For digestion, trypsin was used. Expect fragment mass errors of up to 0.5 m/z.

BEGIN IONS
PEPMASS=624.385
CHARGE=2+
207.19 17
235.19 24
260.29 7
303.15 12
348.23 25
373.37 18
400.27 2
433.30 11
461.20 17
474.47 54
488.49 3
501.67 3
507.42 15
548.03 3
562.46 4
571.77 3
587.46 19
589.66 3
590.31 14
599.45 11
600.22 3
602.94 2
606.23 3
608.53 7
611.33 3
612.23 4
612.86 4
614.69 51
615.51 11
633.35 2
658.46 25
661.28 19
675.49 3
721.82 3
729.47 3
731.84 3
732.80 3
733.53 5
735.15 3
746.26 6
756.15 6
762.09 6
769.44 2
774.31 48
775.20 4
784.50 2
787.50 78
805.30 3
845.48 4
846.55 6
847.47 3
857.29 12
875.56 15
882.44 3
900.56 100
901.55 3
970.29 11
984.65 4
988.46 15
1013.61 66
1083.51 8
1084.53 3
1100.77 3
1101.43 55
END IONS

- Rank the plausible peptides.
  YAIIEALTLLK 99%

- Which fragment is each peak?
  * 260.29 = y2
* 373.37 = y3
* 474.47 = y4
* 587.46 = y5
* 658.46 = y6
* 787.50 = y7
* 900.56 = y8
* 1013.61 = y9
* 507.42 = y9^2
* 235.19 = b2
* 348.23 = b3
* 461.20 = b4
* 590.31 = b5
* 661.28 = b6
* 774.31 = b7
* 875.56 = b8
* 988.46 = b9
* 1101.43 = b10
* 769.44 = y7-H2O
* 857.29 = b8-H2O
* 1083.51 = b10-H2O
* 207.19 = a2
* 433.30 = a4
* 633.35 = a6
* 775.20 = b7 iso1
* 901.55 = y8 iso1
* 1084.53 = b10-H2O iso1